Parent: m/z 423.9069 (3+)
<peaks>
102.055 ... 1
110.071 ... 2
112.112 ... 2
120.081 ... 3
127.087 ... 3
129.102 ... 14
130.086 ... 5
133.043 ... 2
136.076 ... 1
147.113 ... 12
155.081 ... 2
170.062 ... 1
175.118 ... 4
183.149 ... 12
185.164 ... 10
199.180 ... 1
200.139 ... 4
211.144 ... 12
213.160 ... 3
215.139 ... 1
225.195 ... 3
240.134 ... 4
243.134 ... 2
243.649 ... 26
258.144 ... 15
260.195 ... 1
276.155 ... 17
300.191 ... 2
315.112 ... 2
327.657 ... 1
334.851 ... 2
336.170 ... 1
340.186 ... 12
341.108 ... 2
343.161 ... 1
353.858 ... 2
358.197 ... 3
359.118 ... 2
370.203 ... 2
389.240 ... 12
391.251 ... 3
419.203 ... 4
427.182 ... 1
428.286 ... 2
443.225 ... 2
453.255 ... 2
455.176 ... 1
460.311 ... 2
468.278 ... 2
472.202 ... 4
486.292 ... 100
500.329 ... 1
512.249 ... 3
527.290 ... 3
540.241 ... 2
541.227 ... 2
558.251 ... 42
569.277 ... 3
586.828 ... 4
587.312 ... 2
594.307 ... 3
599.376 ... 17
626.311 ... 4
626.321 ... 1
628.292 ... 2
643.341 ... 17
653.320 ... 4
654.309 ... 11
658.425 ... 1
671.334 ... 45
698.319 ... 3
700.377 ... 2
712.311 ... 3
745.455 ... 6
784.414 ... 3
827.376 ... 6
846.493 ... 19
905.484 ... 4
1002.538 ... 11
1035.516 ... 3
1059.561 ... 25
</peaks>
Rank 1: AKENDLLPLEK
How sure: 0.99
PTMs: none
Chemical formula: C56H96N14O19
Error: +1.0 ppm
Bonds covered: 8 of 10
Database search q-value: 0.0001
Protein: Splicing factor, suppressor of white-apricot homolog (SFSWAP, Q12872)
Position in protein: 585-595
Measured neutral mass: 1268.699 Da
Marked peaks:
486.292,y_4
671.334,b_6
558.251,b_5
243.649,y_4++
643.341,a_6
599.376,y_5
276.155,y_2
258.144,y_2-H2O
129.102,y_1-H2O
340.186,int(PLE)
147.113,y_1
183.149,int(LP-CO)
389.240,y_3
211.144,int(LP)
654.309,b_6-NH3
130.086,y_1-NH3
200.139,b_2
653.320,b_6-H2O
472.202,int(ENDL)
784.414,b_7
541.227,b_5-NH3
359.118,int(END)
443.225,b_4
468.278,y_4-H2O
341.108,int(END-H2O)
300.191,y_5++
243.134,int(LE)
540.241,b_5-H2O
343.161,int(NDL)
336.170,b_6++
215.139,int(LE-CO)
102.055,Imm-E
327.657,b_6-NH3++

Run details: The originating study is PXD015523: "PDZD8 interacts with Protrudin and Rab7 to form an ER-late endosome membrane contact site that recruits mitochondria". Species: Homo sapiens. Sample conditions: strain: HCT116; material: cells; treatment: DSP crosslinking; extract: immunoprecipitation, on-bead tryptic digest. Protease used: trypsin. Acquisition was done on Q Exactive Plus. Processing: isotope clusters collapsed and converted to charge 1; other peaks left as measured.